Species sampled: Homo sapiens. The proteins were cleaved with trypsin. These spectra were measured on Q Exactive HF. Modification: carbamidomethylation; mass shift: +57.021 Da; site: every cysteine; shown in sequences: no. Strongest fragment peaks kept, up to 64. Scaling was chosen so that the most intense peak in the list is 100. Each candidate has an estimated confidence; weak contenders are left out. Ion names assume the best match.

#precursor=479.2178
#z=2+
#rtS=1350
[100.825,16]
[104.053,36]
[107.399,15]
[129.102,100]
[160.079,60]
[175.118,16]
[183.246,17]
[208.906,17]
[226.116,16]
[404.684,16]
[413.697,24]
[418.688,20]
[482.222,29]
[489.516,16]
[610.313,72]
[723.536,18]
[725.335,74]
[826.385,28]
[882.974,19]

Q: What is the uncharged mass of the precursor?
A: Multiplying (m/z − 1.00728) by 2 gives a neutral mass of 956.421 Da.

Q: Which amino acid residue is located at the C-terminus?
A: Arginine, R.

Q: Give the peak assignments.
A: y1 at 175.118; y3 at 482.222; y4 at 610.313; y5 at 725.335; y6 at 826.385; y6^2 at 413.697; immonium M at 104.053

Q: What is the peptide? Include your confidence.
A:
1. MTDKCFR [99%]

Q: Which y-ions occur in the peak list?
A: y1, y3, y4, y5 and y6.

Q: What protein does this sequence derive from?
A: Mitochondrial import inner membrane translocase subunit Tim13 (TIMM13, Q9Y5L4), residues 42 to 48.